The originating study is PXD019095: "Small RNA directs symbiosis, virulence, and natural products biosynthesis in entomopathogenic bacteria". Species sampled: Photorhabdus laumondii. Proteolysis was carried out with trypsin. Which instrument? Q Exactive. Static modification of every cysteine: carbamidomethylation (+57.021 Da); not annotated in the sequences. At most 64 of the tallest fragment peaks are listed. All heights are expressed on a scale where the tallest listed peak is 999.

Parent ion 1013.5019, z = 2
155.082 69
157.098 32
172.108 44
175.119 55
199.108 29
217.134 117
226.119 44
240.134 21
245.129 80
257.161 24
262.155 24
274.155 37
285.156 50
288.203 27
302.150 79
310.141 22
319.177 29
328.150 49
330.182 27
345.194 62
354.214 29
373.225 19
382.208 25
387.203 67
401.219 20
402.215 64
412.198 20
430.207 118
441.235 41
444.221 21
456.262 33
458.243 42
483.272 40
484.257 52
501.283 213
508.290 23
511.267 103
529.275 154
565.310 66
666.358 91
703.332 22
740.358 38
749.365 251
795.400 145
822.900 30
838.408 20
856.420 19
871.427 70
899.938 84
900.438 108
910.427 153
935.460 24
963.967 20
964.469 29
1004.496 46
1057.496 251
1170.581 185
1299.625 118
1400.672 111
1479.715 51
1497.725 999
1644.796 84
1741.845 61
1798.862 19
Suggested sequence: VGAGPFPTELFDETGGYLR, probability 99%
Formula: C93H136N22O29
Theoretical neutral mass: 2024.9844 Da
Precursor mass error: +2.4 ppm
Bond coverage: 17 of 18
Protein match: Adenylosuccinate synthetase 2 (purA2, Q7MAX9)
Species: Photorhabdus laumondii
Observed mass: 2024.989 Da
Order taken from the database: G16-Y17
Fragment matches:
y1 175.119
y2 288.203
y4 508.290
y5 565.310
y6 666.358
y7 795.400
y8 910.427
y9 1057.496
y10 1170.581
y11 1299.625
y12 1400.672
y13 1497.725
y13++ 749.365
y14 1644.796
y14++ 822.900
y15 1741.845
y15++ 871.427
y16 1798.862
y16++ 899.938
y17++ 935.460
y18++ 963.967
b2 157.098
b4 285.156
b5 382.208
b6 529.275
b9 856.420
y13-H2O 1479.715
y13-H2O++ 740.358
b6-H2O 511.267
b9-H2O 838.408
a4 257.161
a5 354.214
a6 501.283
parent-H2O++ 1004.496
GP internal 155.082
PT internal 199.108
PF-CO internal 217.134
AGP internal 226.119
PF internal 245.129
GPF internal 302.150
PTE-H2O internal 310.141
PTE internal 328.150
PTEL internal 441.235
PTELFD internal 703.332
y16++ M+1 900.438
y18++ M+1 964.469